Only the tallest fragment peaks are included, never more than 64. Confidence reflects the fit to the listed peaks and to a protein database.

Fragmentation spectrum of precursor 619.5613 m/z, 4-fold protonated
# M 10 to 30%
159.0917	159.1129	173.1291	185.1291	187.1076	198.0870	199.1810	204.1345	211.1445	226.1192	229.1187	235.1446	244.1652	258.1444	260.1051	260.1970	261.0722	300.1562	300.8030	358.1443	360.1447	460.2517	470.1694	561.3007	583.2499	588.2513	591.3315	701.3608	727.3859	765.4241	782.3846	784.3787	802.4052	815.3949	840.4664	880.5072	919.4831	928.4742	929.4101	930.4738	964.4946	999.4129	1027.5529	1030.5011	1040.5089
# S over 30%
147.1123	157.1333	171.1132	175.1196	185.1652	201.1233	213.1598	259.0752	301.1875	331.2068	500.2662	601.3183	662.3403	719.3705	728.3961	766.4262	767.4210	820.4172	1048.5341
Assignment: ALKPPC[+57.0215]DLSMQSVEVTGTTEGVR
Probability correct: 99%
Modified residues: carbamidomethylation on C6
Chemical formula: C103H175N29O37S2
Calculated mass: 2474.2145 Da
Error: +0.6 ppm
Explained intensity: 35%
Bonds covered: 11 of 22
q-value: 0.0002
Protein: Long-chain-fatty-acid--CoA ligase 1 (Acsl1, P18163)
Organism: Rattus norvegicus
Measured neutral mass: 2474.216 Da
Fragment annotation: 175.1196 -> y1 | 331.2068 -> y3 | 460.2517 -> y4 | 561.3007 -> y5 | 662.3403 -> y6 | 719.3705 -> y7 | 820.4172 -> y8 | 919.4831 -> y9 | 1048.5341 -> y10 | 185.1291 -> b2 | 782.3846 -> b7 | 701.3608 -> y7-H2O | 802.4052 -> y8-H2O | 964.4946 -> b9-H2O | 157.1333 -> a2 | 258.1444 -> internal-VTG | 470.1694 -> internal-PPC[+57.0215]D

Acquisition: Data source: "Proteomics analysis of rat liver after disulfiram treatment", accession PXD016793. The sample was sourced from Rattus norvegicus. Sample conditions: strain: Sprague-Dawley; material: liver; treatment: disulfiram; dose: 100 mg/kg body weight; medium: standard diet; time: 12 weeks. The digesting enzyme was trypsin. Measured on Q Exactive (HCD).